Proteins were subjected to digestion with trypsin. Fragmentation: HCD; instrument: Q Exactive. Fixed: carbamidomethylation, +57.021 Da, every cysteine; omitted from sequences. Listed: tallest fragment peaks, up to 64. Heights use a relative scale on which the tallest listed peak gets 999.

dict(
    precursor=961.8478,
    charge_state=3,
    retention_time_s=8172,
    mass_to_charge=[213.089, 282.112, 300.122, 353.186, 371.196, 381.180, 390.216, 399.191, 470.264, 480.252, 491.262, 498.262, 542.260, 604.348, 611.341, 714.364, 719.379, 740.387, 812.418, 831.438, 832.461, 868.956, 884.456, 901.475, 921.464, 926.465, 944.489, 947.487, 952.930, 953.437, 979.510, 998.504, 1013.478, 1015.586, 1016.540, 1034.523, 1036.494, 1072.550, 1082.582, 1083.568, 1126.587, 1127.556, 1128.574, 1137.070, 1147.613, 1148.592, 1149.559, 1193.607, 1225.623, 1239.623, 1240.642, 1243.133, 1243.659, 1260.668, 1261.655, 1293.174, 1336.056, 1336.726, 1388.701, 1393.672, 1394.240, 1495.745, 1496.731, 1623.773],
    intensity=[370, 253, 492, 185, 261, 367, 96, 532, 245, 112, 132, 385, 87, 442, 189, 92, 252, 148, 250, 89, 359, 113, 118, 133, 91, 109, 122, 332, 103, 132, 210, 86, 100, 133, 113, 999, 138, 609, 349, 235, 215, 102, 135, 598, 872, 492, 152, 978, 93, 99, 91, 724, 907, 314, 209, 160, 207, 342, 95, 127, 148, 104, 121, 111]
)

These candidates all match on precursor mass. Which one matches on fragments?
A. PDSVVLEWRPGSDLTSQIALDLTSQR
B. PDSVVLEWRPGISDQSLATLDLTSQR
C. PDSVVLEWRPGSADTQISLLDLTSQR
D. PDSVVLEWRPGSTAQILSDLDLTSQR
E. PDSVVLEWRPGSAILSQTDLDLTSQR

Option D: PDSVVLEWRPGSTAQILSDLDLTSQR. How many b and y ions does each candidate match? 19 for A, 19 for B, 19 for C, 26 for D and 20 for E.

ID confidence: 99%
What each peak is: 1034.523 y9, 1193.607 y21²⁺, 1243.659 y11-NH3, 1147.613 y10, 1243.133 y22²⁺, 1072.550 y19²⁺, 1137.070 y20²⁺, 399.191 b4, 300.122 b3, 604.348 y5, 498.262 b5, 213.089 b2, 381.180 b4-H2O, 832.461 y7, 1082.582 b9, 947.487 y8, 1260.668 y11, 371.196 a4, 282.112 b3-H2O, 719.379 y6, 812.418 b15²⁺, 470.264 a5, 979.510 y18²⁺, 611.341 b6, 740.387 b7, 1128.574 y20-NH3²⁺, 901.475 y17²⁺, 491.262 y4, 868.956 b16²⁺, 480.252 b5-H2O, 926.465 b8, 1495.745 b14, 390.216 y3, 542.260 int. PGSTAQ